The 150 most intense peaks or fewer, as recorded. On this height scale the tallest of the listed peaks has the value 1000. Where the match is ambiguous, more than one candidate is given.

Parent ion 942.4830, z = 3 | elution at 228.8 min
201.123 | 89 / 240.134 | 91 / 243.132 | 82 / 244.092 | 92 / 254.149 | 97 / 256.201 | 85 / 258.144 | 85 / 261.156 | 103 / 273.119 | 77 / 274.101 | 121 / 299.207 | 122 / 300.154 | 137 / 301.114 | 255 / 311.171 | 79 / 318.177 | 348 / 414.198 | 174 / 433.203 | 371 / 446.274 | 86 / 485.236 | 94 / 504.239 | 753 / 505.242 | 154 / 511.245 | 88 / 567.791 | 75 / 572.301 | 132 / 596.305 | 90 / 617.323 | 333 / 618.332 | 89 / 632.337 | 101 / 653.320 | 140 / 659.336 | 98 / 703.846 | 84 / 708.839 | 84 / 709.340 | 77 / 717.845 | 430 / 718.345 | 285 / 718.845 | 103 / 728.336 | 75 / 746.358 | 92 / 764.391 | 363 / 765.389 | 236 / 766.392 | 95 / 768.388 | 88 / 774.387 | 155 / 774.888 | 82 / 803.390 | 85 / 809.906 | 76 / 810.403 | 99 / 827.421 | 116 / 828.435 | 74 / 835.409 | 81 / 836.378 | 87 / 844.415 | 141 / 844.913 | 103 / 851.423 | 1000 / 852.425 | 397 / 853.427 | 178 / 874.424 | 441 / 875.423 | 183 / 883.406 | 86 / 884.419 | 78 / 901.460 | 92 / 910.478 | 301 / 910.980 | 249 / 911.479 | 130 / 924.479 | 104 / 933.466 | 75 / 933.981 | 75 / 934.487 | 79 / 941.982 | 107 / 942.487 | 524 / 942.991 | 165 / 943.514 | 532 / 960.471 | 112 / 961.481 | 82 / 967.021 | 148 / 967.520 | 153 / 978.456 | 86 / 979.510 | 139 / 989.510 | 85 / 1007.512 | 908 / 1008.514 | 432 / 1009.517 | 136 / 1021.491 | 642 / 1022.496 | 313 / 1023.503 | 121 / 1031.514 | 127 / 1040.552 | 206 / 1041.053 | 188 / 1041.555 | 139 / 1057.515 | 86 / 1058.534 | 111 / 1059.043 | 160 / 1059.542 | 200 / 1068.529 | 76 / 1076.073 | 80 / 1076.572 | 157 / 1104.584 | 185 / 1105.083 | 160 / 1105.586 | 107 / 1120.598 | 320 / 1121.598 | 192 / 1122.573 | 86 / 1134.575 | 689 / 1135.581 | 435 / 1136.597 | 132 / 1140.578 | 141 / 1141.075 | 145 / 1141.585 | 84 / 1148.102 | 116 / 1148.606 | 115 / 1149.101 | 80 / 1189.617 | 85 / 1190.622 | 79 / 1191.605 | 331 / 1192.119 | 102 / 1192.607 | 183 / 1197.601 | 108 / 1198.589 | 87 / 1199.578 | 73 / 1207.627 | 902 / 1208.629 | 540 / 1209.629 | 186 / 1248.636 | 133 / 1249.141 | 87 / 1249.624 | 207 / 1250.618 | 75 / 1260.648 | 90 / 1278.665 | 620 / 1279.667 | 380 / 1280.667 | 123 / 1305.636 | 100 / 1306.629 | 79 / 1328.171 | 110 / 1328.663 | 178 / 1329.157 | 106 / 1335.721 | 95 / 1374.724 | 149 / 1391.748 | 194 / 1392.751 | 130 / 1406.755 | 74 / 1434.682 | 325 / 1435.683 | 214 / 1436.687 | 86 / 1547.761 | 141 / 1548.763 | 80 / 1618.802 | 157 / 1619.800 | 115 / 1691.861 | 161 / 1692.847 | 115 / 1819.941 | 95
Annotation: 261.156 -> y(2), 318.177 -> y(3), 433.203 -> y(4), 504.239 -> y(5), 617.323 -> y(6), 764.391 -> y(7), 851.423 -> y(8), 1007.512 -> y(9), 1120.598 -> y(10), 1207.627 -> y(11), 1278.665 -> y(12), 1391.748 -> y(13), 1691.861 -> y(17), 299.207 -> b(3), 572.301 -> b(6), 659.336 -> b(7), 746.358 -> b(8), 803.390 -> b(9), 874.424 -> b(10), 1021.491 -> b(11), 511.245 -> b(11)++, 1134.575 -> b(12), 567.791 -> b(12)++, 1191.605 -> b(13), 596.305 -> b(13)++, 1305.636 -> b(15), 653.320 -> b(15)++, 1434.682 -> b(16), 717.845 -> b(16)++, 1547.761 -> b(17), 774.387 -> b(17)++, 1618.802 -> b(18), 809.906 -> b(18)++, 1031.514 -> b(22)++, 989.510 -> y(9)-H2O, 1189.617 -> y(11)-H2O, 1260.648 -> y(12)-H2O, 1374.724 -> y(13)-NH3, 708.839 -> b(16)-H2O++, 844.415 -> b(19)-H2O++, 201.123 -> internal SL, 240.134 -> internal AVS-H2O, 243.132 -> internal EL, 244.092 -> internal GGE, 258.144 -> internal AVS, 274.101 -> internal SAD, 300.154 -> internal GEL, 301.114 -> internal GGGE, 505.242 -> y(5) isotope, 618.332 -> y(6) isotope, 709.340 -> b(16)-H2O++ isotope, 718.345 -> b(16)++ isotope, 718.845 -> b(16)++ 2nd isotope, 765.389 -> y(7) isotope, 766.392 -> y(7) 2nd isotope, 774.888 -> b(17)++ isotope, 810.403 -> b(18)++ isotope, 844.913 -> b(19)-H2O++ isotope, 852.425 -> y(8) isotope, 853.427 -> y(8) 2nd isotope, 875.423 -> b(10) isotope, 1008.514 -> y(9) isotope, 1009.517 -> y(9) 2nd isotope, 1022.496 -> b(11) isotope, 1023.503 -> b(11) 2nd isotope, 1121.598 -> y(10) isotope, 1135.581 -> b(12) isotope, 1190.622 -> y(11)-H2O isotope, 1192.607 -> b(13) isotope, 1208.629 -> y(11) isotope, 1209.629 -> y(11) 2nd isotope, 1279.667 -> y(12) isotope, 1280.667 -> y(12) 2nd isotope, 1306.629 -> b(15) isotope, 1392.751 -> y(13) isotope, 1435.683 -> b(16) isotope, 1436.687 -> b(16) 2nd isotope, 1548.763 -> b(17) isotope, 1619.800 -> b(18) isotope
Rank 1: KAVSADSSGAFIGGGELASLK(fo)SFIADGNK
Reliability: highly likely, 90%
Molecular formula: C123H197N33O43
Monoisotopic mass: 2824.4243 Da
Mass error: +1.0 ppm
Intensity explained: 67%
Bond coverage: 22 of 28
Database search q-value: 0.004

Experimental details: The proteins were cleaved with trypsin. Acquisition: HCD on Q Exactive.